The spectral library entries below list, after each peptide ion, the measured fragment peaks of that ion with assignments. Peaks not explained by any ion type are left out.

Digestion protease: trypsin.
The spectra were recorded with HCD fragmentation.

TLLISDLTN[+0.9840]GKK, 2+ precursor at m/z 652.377
129.103=63 "y1-H2O"
130.087=20 "y1-NH3"
147.113=44 "y1"
187.145=100 "a2"
197.130=12 "b2-H2O"
215.140=78 "b2"
328.226=18 "b3"
332.231=16 "y3"
447.259=10 "y4"
863.453=37 "y8"
976.540=28 "y9"
Conf.: high, 98%

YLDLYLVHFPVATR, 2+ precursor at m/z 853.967
110.072=53 "imm H"
120.082=100 "imm F"
136.077=75 "imm Y"
143.119=13 "int VA-CO"
158.095=8 "y1-NH3"
169.135=14 "int PV-CO"
171.114=13 "int VA"
175.120=49 "y1"
197.130=15 "int PV"
201.125=17 "int LD-CO"
229.120=12 "int LD"
249.161=19 "a2"
277.158=16 "b2"
285.137=8 "int HF"
392.184=41 "b3"
505.267=10 "b4"
543.330=20 "y5"
668.337=9 "b5"
690.391=20 "y6"
827.461=41 "y7"
926.531=28 "y8"
1039.628=24 "y9"
1202.671=15 "y10"
1430.767=9 "y12"
Conf.: high, 99%